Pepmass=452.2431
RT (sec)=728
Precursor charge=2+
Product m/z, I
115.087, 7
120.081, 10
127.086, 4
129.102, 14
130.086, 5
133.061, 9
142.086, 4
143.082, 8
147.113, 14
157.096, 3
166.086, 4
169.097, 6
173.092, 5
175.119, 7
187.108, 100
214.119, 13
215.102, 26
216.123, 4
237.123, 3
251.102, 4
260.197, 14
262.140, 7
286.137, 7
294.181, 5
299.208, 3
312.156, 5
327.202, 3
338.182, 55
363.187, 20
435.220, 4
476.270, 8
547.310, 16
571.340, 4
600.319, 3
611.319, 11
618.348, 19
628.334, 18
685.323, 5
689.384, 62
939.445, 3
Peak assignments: 187.108 -> a2; 689.384 -> y7; 215.102 -> b2; 363.187 -> y3; 618.348 -> y6; 547.310 -> y5; 147.113 -> y1; 129.102 -> y1-H2O; 214.119 -> int(AAA); 143.082 -> int(AA); 476.270 -> y4; 115.087 -> int(AA-CO); 286.137 -> b3; 262.140 -> y2; 130.086 -> y1-NH3; 327.202 -> int(AAAI)
Possible identities:
* DVAAAITDK	99%
PTMs: none; Elemental formula: C38H66N10O15; Monoisotopic mass: 902.4709 Da; Precursor error: +0.8 ppm; Bond coverage: 7 of 8; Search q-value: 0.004; Neutral mass: 902.472 Da

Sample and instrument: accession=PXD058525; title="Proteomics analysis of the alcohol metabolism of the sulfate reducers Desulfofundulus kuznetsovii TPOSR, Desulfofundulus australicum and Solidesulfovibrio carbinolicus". Experimental condition: organism: Desulfofundulus kuznetsovii; strain: TPOSR; material: cells; genotype: wild type; treatment: electron donor: lactate (control); dose: 20 mM; time: mid-exponential phase; setting: 55 °C. The peptides come from proteins digested with trypsin. MS2 spectra: HCD, acquired on Orbitrap Exploris 480.